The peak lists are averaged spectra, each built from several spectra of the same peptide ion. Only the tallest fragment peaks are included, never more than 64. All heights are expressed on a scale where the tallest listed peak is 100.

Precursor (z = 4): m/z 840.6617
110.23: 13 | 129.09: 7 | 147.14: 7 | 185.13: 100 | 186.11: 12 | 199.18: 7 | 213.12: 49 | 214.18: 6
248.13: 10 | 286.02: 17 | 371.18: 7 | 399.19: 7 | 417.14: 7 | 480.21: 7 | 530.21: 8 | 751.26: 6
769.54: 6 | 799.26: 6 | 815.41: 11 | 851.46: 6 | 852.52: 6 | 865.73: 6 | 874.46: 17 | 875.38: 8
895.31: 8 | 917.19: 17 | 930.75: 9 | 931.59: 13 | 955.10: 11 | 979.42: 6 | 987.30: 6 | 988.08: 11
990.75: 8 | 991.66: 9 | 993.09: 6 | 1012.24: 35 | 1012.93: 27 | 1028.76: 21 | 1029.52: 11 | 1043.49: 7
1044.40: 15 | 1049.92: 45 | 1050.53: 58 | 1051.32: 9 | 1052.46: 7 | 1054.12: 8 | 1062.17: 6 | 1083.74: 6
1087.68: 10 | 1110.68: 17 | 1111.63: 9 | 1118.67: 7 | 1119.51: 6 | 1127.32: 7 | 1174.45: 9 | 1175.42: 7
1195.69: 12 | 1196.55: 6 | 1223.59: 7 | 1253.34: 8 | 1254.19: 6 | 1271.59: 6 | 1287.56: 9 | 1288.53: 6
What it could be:
1. VIIGDIMIDHSGPMLETHLLMDIGMM[Oxidation]TMTK | 40%
2. VIIGDIMIDHSGPMLETHLLMDIGM[Oxidation]MTMTK | 40%
3. VIIGDIMIDHSGPMLETHLLMDIGMMTM[Oxidation]TK | 10%
Peak annotations, taking the likeliest candidate: 185.13: a2, 213.12: b2, 1049.92: y28^3, 1012.24: y27^3, 917.19: y24^3, 110.23: H immonium, 1195.69: y21^2, 955.10: y25^3 or b26-H2O^3, 815.41: y7, 248.13: y2, 1087.68: y29^3, 1287.56: y11, 1174.45: y10, 1253.34: y22^2, 1043.49: y9, 1223.59: a12, 147.14: y1, 1127.32: y20^2, 129.09: y1-H2O, 1175.42: y10 13C, 852.52: b16-H2O^2, 1288.53: y11 13C, 1083.74: y19^2, 769.54: y13^2

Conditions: The specimen is from Zea mays. Fragmentation type: HCD. Fragment masses are of low resolution, good to about 0.5 m/z.